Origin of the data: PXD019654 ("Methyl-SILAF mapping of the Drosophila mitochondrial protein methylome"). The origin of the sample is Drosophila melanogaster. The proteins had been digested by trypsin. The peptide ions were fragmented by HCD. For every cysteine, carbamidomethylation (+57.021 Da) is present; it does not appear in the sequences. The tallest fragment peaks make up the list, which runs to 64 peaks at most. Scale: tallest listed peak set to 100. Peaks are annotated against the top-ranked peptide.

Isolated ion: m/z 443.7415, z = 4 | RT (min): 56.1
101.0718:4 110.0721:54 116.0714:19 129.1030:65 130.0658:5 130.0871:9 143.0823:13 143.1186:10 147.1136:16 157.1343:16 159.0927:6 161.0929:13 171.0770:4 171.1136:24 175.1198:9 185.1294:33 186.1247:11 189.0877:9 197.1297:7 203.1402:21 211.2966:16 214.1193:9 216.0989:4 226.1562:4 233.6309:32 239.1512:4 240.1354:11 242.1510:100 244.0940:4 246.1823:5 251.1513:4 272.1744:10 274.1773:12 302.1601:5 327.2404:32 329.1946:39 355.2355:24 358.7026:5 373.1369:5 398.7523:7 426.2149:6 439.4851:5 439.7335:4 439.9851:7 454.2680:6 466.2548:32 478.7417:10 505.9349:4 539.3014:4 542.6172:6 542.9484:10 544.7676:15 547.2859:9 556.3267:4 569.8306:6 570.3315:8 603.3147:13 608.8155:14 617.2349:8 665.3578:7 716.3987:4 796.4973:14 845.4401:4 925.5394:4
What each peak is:
m/z 101.07: imm(Q)
m/z 110.07: imm(H)
m/z 159.09: imm(W)
m/z 175.12: y1
m/z 233.63: y4^2
m/z 239.15: b2-H2O
m/z 240.14: b2-NH3
m/z 272.17: y2
m/z 302.16: y5^2
m/z 329.19: y3
m/z 358.70: y6^2
m/z 373.14: internal DQE
m/z 426.21: b3-NH3
m/z 439.49: precursor-NH3^4
m/z 439.73: precursor-NH3^4+i
m/z 439.99: precursor-NH3^4+2i
m/z 466.25: y4
m/z 478.74: y8-NH3^2
m/z 505.93: y12^3
m/z 539.30: b4-NH3
m/z 544.77: y9^2
m/z 556.33: b4
m/z 603.31: y5
m/z 608.82: y10^2
m/z 665.36: y11^2
m/z 716.40: y6
m/z 845.44: y7
Sequence: KQWLKDQELHHGPR, firm, 99%
Calculated monoisotopic mass: 1770.9278 Da | Precursor mass error: +5.1 ppm | Intensity explained: 36% | Cleavages seen: 11 of 13 | Observed mass: 1770.937 Da